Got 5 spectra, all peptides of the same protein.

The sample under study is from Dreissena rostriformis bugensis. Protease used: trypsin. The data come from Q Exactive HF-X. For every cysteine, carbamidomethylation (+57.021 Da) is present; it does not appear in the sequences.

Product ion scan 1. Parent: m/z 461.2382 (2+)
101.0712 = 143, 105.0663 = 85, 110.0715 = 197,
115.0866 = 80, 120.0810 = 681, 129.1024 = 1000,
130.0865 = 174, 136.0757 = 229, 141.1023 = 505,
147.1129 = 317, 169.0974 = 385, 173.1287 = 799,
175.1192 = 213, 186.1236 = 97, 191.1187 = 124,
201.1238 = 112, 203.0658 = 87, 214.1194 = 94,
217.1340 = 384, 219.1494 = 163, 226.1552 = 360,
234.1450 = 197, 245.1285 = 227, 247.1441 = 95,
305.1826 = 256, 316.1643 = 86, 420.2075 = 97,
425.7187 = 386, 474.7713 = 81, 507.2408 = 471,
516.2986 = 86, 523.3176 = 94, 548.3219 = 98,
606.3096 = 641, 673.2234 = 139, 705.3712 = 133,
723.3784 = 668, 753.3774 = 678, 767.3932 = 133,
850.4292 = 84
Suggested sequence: APFVSDASK
How sure: secure
Other possibilities: nothing close
Peaks accounted for:
| m/z | ion |
|---|---|
| 147.1129 | y(1) |
| 234.1450 | y(2) |
| 305.1826 | y(3) |
| 420.2075 | y(4) |
| 507.2408 | y(5) |
| 606.3096 | y(6) |
| 753.3774 | y(7) |
| 850.4292 | y(8) |
| 425.7187 | y(8)(2+) |
| 169.0974 | b(2) |
| 316.1643 | b(3) |
| 129.1024 | y(1)-H2O |
| 130.0865 | y(1)-NH3 |
| 141.1023 | a(2) |
| 203.0658 | SD internal |
| 217.1340 | PF-CO internal |
| 219.1494 | FV-CO internal |
| 245.1285 | PF internal |
| 247.1441 | FV internal |
| 120.0810 | immonium F |

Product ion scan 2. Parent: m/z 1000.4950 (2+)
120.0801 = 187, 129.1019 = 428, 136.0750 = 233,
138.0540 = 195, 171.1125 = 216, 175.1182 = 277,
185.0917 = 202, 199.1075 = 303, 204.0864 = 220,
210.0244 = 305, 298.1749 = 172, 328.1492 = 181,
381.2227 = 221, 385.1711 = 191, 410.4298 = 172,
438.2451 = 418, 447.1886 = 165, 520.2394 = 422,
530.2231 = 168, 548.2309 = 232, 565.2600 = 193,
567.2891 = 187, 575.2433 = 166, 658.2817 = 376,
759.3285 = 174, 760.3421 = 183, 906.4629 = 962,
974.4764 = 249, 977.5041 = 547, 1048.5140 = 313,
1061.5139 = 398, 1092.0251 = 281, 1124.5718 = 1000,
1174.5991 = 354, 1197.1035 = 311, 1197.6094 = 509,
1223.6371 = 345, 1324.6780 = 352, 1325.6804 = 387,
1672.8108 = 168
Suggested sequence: TPEGYQTVFAPLEEGPHK
How sure: secure
Other possibilities: nothing close
Peaks accounted for:
| m/z | ion |
|---|---|
| 381.2227 | y(3) |
| 438.2451 | y(4) |
| 567.2891 | y(5) |
| 906.4629 | y(8) |
| 977.5041 | y(9) |
| 1124.5718 | y(10) |
| 1223.6371 | y(11) |
| 1324.6780 | y(12) |
| 1672.8108 | y(15) |
| 199.1075 | b(2) |
| 328.1492 | b(3) |
| 385.1711 | b(4) |
| 548.2309 | b(5) |
| 129.1019 | y(1)-H2O |
| 530.2231 | b(5)-H2O |
| 658.2817 | b(6)-H2O |
| 759.3285 | b(7)-H2O |
| 171.1125 | a(2) |
| 520.2394 | a(5) |
| 447.1886 | PEGY internal |
| 575.2433 | PEGYQ internal |
| 120.0801 | immonium F |
| 136.0750 | immonium Y |
| 1325.6804 | y(12)+i |

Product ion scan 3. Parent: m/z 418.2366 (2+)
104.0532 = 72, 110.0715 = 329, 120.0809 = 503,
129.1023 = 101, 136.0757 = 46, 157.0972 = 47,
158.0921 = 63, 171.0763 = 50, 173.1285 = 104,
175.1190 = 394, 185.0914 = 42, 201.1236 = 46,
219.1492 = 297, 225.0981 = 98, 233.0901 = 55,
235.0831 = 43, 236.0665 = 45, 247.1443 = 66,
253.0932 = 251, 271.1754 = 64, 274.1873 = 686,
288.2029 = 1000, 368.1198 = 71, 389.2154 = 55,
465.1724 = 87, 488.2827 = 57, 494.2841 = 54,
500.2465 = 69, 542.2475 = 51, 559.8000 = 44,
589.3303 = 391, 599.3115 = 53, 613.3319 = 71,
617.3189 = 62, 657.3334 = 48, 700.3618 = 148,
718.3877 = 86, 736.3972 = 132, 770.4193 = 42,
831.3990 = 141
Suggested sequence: VFTVDVR
How sure: secure
Other possibilities: nothing close
Peaks accounted for:
| m/z | ion |
|---|---|
| 175.1190 | y(1) |
| 274.1873 | y(2) |
| 389.2154 | y(3) |
| 488.2827 | y(4) |
| 589.3303 | y(5) |
| 736.3972 | y(6) |
| 247.1443 | b(2) |
| 158.0921 | y(1)-NH3 |
| 718.3877 | y(6)-H2O |
| 219.1492 | a(2) |
| 173.1285 | TV-CO internal |
| 201.1236 | TV internal |
| 120.0809 | immonium F |

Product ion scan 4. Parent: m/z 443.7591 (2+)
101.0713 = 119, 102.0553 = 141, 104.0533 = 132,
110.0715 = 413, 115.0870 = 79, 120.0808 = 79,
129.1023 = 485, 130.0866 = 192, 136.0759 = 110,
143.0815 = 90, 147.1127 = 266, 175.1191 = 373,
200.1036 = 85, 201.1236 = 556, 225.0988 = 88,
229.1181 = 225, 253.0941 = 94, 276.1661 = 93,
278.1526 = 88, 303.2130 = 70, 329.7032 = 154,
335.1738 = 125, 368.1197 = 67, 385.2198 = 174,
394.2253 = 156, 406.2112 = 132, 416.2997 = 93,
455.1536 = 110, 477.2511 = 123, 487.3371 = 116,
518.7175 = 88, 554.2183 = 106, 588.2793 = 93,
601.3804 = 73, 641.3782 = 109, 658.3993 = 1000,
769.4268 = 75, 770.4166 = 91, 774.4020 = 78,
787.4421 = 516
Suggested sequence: VEGNALKR
How sure: secure
Other possibilities: nothing close
Peaks accounted for:
| m/z | ion |
|---|---|
| 175.1191 | y(1) |
| 303.2130 | y(2) |
| 416.2997 | y(3) |
| 487.3371 | y(4) |
| 601.3804 | y(5) |
| 658.3993 | y(6) |
| 329.7032 | y(6)(2+) |
| 787.4421 | y(7) |
| 394.2253 | y(7)(2+) |
| 229.1181 | b(2) |
| 641.3782 | y(6)-NH3 |
| 769.4268 | y(7)-H2O |
| 770.4166 | y(7)-NH3 |
| 385.2198 | y(7)-H2O(2+) |
| 201.1236 | a(2) |
| 102.0553 | immonium E |

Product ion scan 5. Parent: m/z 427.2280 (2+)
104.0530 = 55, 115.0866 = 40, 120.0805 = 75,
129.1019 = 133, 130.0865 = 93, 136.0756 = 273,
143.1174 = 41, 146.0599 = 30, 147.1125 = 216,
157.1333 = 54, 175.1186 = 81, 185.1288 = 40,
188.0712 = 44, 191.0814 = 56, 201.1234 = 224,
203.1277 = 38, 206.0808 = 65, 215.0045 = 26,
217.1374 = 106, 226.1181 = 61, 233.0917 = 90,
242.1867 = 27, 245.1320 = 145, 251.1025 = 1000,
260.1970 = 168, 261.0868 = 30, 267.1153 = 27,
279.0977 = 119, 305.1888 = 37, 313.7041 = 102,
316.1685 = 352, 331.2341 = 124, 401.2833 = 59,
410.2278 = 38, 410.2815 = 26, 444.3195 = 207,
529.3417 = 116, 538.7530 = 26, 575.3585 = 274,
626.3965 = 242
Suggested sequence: DYMLAIK
How sure: secure
Other possibilities: nothing close
Peaks accounted for:
| m/z | ion |
|---|---|
| 147.1125 | y(1) |
| 260.1970 | y(2) |
| 331.2341 | y(3) |
| 444.3195 | y(4) |
| 575.3585 | y(5) |
| 279.0977 | b(2) |
| 129.1019 | y(1)-H2O |
| 130.0865 | y(1)-NH3 |
| 242.1867 | y(2)-H2O |
| 261.0868 | b(2)-H2O |
| 251.1025 | a(2) |
| 157.1333 | LA-CO internal |
| 185.1288 | LA internal |
| 217.1374 | ML-CO internal |
| 245.1320 | ML internal |
| 316.1685 | MLA internal |
| 104.0530 | immonium M |
| 136.0756 | immonium Y |

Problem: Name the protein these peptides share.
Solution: Uncharacterized protein (DPMN_118122, A0A9D4JN80, Dreissena polymorpha).